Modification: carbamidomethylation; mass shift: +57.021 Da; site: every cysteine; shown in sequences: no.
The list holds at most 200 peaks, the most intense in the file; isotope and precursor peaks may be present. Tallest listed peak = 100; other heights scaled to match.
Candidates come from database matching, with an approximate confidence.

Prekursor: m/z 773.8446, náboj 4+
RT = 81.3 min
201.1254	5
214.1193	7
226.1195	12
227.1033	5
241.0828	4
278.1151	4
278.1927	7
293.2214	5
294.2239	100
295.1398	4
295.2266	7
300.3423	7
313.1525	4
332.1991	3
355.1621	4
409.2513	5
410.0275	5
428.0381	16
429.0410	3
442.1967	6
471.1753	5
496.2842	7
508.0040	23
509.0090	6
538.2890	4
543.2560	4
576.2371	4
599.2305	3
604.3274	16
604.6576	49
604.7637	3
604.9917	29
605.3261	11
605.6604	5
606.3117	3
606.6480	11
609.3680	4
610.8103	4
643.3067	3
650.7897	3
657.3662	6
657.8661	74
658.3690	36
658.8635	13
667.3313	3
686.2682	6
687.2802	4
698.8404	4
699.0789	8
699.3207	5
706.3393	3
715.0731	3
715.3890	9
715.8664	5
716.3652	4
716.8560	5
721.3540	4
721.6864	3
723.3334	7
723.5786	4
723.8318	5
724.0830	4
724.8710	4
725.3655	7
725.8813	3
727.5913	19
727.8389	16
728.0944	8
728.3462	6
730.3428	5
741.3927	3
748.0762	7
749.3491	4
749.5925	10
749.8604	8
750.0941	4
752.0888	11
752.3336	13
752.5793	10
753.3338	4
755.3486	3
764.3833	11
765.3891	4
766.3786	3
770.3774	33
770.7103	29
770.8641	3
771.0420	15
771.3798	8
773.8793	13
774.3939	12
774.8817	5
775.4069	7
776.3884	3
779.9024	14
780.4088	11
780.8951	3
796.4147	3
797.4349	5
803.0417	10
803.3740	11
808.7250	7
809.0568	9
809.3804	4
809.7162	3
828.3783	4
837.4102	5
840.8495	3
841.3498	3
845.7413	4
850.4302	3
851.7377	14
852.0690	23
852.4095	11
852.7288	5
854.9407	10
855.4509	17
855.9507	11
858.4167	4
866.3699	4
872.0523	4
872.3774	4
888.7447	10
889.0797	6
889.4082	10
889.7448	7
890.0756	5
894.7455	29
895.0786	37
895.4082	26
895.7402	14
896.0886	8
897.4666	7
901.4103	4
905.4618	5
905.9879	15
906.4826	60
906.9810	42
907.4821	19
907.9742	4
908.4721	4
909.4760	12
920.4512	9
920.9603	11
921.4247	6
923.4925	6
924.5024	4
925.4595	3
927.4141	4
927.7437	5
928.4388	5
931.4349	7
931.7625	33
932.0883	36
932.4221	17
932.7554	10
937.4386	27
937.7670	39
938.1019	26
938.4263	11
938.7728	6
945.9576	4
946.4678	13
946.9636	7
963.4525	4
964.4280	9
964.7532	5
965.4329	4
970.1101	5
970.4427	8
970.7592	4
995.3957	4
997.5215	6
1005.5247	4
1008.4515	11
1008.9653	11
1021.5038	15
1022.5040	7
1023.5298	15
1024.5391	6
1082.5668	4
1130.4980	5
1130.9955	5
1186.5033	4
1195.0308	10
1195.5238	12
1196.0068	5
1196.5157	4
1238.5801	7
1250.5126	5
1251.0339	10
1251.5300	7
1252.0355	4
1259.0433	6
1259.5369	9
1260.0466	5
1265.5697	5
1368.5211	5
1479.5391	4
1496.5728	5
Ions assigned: 294.22 y2 +LR[Label:13C(6)], 409.25 y3 +D, 538.29 y4 +E, 667.33 y5 +E, 764.38 y6 +P, 1005.52 y8 +QL, 657.87 y10²⁺ +FR[Label:13C(6)], 715.39 y11²⁺ +D, 779.90 y12²⁺ +E, 837.41 y13²⁺ +D, 1130.50 y17²⁺, 803.04 y18³⁺ +F, 927.41 y21³⁺ +EED, 970.11 y22³⁺ +Q, 752.09 y23⁴⁺ +P, 313.15 b3 +SPQ, 442.20 b4 +E, 686.27 b6 +ED, 920.45 y15-H3PO4²⁺, 1195.03 y18-H2O²⁺, 295.14 b3-H2O, 840.85 b14-H3PO4²⁺, 749.35 p-H3PO4⁴⁺, 355.16 int(PQE), 471.18 int(PEED), 599.23 int(PQEED), 295.23 y2 13C, 658.37 y10²⁺ 13C, 752.33 y23⁴⁺ 13C, 752.58 y23⁴⁺ 13C2, 765.39 y6 13C, 780.41 y12²⁺ 13C, 803.37 y18³⁺ 13C, 841.35 b14-H3PO4²⁺ 13C, 920.96 y15-H3PO4²⁺ 13C, 927.74 y21³⁺ 13C, 970.44 y22³⁺ 13C, 1131.00 y17²⁺ 13C, 1195.52 y18-H2O²⁺ 13C
Peptide call: SPQEEDFR[Label:13C(6)]CPS[Phospho]DEDFR[Label:13C(6)]QLPEEDLR[Label:13C(6)]
Posterior probability: 95%
PTMs: a heavy SILAC label on R8, phosphorylation on S11, a heavy SILAC label on R16 and a heavy SILAC label on R24; Chemical formula: C107[13C]18H189N36O51PS; Calculated monoisotopic mass: 3091.3365 Da; Bond coverage: 16 of 23; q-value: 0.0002; Measured neutral mass: 3091.349 Da

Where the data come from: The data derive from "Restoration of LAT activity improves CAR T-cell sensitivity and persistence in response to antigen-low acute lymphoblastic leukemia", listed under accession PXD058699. The sample originates from Homo sapiens. Conditions of this sample: strain: Jurkat (CD22BBz CAR clone) co-incubated with NALM6; material: cells; time: 15 min co-incubation; extract: phosphopeptides (TiO2 and Fe-NTA enrichment); fraction: high pH fraction 11. Proteolysis: trypsin. Acquired on Q Exactive HF-X with HCD.